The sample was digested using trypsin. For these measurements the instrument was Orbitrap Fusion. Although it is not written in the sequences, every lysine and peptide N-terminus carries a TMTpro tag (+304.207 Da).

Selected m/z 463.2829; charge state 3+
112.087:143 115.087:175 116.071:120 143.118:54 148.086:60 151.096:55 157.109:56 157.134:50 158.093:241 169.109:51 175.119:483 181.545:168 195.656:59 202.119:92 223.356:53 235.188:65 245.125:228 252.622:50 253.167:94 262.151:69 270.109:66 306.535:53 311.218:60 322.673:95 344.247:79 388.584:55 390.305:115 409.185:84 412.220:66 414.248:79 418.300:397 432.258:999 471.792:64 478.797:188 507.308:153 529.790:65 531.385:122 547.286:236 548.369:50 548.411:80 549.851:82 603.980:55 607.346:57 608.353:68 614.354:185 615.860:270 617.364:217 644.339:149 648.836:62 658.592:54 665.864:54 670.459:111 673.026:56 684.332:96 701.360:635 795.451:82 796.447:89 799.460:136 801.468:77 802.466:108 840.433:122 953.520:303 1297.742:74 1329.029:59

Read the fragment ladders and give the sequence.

Precursor m/z = 463.2829, charge = 3+, neutral mass = 1386.827 Da.

Start at 19.018 (water plus a proton) and follow the y series from the C-terminus:
y1 175.119: +156.101 = R
y2 262.151: +87.032 = S
y4 432.258: +170.107 = a gap consistent with A + V, or G + L/I
y5 547.286: +115.028 = D
y6 644.339: +97.053 = P
y7 701.360: +57.021 = G
Interval from the last y ion to the full peptide (MH+): 686.47 = a gap (residues unknown)

From the N-terminus, the b series, with one proton (1.007) as its origin:
b1 418.300: +417.293 = L/I with the terminal +304.21
b2 531.385: +113.085 = L/I

Across the two ladders, b 531.385 to the complement of y 701.360: 156.10 = R

Combined: LLRGPD(170.107 Da)SR. These steps give only the mass of each gap. Each L may be isoleucine.

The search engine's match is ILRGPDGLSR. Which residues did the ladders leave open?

GL weighs 170.106, for the gap of 170.107.
Whole peptide: calculated 1386.827 Da, measured 1386.827.

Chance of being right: 0.99
Peak labels: y1 175.119, y2 262.151, y4 432.258, y5 547.286, y6 644.339, y6²⁺ 322.673, y7 701.360, b1 418.300, b2 531.385, b3²⁺ 344.247, b6²⁺ 478.797, b7²⁺ 507.308, y1-H2O 157.109, y1-NH3 158.093, y2-NH3 245.125, y4-H2O 414.248, y7-NH3 684.332, y8-NH3 840.433, y9-NH3 953.520, b3-NH3 670.459, a1 390.305, int. GPD 270.109, R-NH3 immonium 112.087